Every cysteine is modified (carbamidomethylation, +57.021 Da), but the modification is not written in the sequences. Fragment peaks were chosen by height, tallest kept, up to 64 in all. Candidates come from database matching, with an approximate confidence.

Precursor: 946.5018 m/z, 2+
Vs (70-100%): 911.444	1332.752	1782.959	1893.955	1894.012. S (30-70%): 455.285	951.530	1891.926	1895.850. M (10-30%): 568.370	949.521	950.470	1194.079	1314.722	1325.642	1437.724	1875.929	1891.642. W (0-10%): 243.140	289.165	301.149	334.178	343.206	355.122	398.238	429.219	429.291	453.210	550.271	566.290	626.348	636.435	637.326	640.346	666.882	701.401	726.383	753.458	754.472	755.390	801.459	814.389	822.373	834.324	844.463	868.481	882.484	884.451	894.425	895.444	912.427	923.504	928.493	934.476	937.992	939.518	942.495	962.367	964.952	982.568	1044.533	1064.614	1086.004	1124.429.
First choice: EIVLINADIPPYGHANR (prob. 90%)
Theoretical neutral mass: 1890.9952 Da
Precursor mass error: -3.2 ppm
Intensity explained: 19%
Backbone bonds with an ion: 7 of 16
Source protein: SsrA-binding protein (smpB, B8H482)
Protein positions: 53-69
Protein's organism: Caulobacter vibrioides
Fragment annotation: 289.165 [y2] | 455.285 [b4] | 568.370 [b5] | 753.458 [b7] | 814.389 [y7] | 868.481 [b8] | 894.425 [y8-NH3] | 911.444 [y8] | 937.992 [p-NH3^2] | 1437.724 [y13]

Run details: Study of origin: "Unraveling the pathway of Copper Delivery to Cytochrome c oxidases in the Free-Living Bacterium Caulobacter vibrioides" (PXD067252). The material is from Caulobacter vibrioides NA1000. Washed cell pellets lysed by pressure disruption with 0.01% SDS; FASP with DTT/iodoacetamide and overnight trypsin digestion; nanoElute C18 25 cm nano-LC coupled to timsTOF Pro, DDA-PASEF, Mascot search. Sample details: strain: NA1000; material: whole cells. Proteolytic enzyme: trypsin. The experiment used timsTOF Pro as its mass spectrometer.